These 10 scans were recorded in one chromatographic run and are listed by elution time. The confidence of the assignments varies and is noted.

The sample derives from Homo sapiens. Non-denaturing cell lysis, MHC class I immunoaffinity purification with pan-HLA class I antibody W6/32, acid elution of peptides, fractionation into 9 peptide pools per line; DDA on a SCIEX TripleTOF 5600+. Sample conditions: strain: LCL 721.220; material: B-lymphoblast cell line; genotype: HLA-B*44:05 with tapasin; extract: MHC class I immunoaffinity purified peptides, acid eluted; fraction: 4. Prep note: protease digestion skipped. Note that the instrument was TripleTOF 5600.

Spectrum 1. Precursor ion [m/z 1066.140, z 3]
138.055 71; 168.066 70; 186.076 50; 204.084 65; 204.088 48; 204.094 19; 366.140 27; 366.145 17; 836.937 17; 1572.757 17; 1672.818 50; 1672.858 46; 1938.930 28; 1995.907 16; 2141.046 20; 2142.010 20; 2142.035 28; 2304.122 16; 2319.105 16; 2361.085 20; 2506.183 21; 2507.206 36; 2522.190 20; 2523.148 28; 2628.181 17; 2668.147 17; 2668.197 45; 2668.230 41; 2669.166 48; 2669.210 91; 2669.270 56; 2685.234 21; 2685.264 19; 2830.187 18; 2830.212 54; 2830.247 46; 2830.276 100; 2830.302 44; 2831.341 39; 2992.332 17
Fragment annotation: none made
Proposed peptide: unidentified
Observed mass: 3195.398 Da

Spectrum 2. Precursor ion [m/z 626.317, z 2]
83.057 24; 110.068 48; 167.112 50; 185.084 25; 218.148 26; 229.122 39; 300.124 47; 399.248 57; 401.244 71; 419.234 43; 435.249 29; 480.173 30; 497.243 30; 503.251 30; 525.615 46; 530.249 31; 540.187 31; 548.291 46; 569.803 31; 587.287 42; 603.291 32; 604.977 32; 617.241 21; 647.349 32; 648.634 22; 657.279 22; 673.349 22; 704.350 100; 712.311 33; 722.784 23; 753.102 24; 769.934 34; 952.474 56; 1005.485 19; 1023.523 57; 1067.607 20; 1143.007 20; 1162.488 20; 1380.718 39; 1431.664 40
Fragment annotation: none made
Proposed peptide: unassigned
Observed mass: 1250.619 Da

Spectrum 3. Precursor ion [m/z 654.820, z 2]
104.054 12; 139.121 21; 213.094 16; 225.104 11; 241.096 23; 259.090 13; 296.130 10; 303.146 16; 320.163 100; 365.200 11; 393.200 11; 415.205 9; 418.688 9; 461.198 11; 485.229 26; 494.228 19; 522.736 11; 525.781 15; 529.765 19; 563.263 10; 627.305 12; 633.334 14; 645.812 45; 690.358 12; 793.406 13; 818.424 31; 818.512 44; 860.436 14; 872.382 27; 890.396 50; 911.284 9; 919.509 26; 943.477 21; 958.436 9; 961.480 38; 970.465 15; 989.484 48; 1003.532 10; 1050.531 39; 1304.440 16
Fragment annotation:
320.163,y3 +PGF
690.358,y6 +RDV
919.509,y8 +TK
1050.531,y9 +M
525.781,y9^2
259.090,b2 +EE
890.396,b7
989.484,b8 +V
872.382,b7-18
563.263,b10-18^2
961.480,a8
645.812,precursor-18^2
104.054,immonium M
Proposed peptide: EEMTKRDVPGF
Confidence: 0.99
Formula: C56H89N15O19S; Bonds covered: 5 of 10; Observed mass: 1307.625 Da

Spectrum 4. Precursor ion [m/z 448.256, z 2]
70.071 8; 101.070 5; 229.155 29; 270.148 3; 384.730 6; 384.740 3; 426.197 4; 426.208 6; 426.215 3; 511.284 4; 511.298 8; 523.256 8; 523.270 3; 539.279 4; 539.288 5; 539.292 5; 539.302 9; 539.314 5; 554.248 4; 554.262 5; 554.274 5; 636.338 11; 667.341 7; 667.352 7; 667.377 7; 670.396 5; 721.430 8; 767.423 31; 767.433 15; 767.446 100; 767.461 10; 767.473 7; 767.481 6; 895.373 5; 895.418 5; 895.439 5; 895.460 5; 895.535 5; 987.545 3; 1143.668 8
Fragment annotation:
229.155,y2 +PL
670.396,y6
767.446,y7 +P
554.274,b6
667.352,b7 +L
101.070,a2
426.215,internal PGRD
Proposed peptide: GAPGRDLPL
Confidence: 0.85
Formula: C39H66N12O12; Bonds covered: 4 of 8; Observed mass: 894.497 Da

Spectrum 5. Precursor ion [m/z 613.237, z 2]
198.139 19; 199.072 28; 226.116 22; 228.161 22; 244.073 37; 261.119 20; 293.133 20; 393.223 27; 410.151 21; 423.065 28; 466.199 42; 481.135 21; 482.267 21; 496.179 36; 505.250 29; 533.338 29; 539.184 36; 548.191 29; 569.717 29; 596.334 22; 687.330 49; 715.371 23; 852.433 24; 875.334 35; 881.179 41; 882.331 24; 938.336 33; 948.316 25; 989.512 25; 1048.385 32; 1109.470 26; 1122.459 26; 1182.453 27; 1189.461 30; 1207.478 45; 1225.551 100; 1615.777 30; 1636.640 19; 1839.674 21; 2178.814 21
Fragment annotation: none made
Proposed peptide: unknown
Observed mass: 1224.459 Da

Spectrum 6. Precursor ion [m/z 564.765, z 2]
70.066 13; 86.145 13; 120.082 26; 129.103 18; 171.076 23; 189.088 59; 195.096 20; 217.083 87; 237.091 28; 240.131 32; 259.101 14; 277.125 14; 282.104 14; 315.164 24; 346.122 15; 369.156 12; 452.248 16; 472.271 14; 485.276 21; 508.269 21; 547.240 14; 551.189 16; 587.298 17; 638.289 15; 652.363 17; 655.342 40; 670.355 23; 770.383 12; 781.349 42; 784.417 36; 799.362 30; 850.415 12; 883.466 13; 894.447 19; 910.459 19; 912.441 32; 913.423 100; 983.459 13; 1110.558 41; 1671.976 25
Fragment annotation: none made
Proposed peptide: unknown
Observed mass: 1127.515 Da

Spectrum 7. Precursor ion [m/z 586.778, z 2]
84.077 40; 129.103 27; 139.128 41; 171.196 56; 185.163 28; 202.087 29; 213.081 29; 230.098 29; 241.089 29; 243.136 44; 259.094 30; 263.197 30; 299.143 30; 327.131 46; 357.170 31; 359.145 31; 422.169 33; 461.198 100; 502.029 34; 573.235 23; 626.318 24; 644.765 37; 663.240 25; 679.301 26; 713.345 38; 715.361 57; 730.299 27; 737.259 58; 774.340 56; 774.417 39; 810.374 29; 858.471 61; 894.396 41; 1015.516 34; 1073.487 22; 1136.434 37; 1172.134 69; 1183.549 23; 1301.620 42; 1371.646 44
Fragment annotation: none made
Proposed peptide: no reliable match
Observed mass: 1171.541 Da

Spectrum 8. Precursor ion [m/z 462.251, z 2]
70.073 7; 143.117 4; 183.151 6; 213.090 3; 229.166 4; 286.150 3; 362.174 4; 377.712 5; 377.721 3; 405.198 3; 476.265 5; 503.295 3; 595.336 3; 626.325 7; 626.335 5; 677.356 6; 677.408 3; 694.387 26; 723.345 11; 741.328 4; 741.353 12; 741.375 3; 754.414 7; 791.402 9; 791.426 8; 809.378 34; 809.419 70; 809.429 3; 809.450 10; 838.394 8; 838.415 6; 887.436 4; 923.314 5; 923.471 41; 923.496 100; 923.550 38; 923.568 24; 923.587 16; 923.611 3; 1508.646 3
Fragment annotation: none made
Proposed peptide: unidentified
Observed mass: 922.487 Da

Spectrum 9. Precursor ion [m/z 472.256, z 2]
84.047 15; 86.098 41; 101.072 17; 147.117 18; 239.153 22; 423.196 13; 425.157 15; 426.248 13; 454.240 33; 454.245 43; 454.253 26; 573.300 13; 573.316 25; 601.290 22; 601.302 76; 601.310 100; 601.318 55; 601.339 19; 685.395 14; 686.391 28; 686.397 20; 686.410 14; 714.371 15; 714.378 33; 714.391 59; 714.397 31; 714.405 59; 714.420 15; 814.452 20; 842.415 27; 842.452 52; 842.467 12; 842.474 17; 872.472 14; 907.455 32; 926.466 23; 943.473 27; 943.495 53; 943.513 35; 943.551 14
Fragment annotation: none made
Proposed peptide: not identified
Observed mass: 942.497 Da

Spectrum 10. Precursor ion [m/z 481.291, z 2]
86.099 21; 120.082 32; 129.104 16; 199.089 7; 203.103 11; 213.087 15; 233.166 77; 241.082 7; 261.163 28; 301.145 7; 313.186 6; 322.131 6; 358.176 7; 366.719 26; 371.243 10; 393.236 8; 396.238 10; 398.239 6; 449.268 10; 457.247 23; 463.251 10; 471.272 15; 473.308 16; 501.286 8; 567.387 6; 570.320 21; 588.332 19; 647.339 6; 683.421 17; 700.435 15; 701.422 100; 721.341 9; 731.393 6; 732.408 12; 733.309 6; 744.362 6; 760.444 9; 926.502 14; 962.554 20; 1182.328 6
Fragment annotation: none made
Proposed peptide: no reliable match
Observed mass: 960.567 Da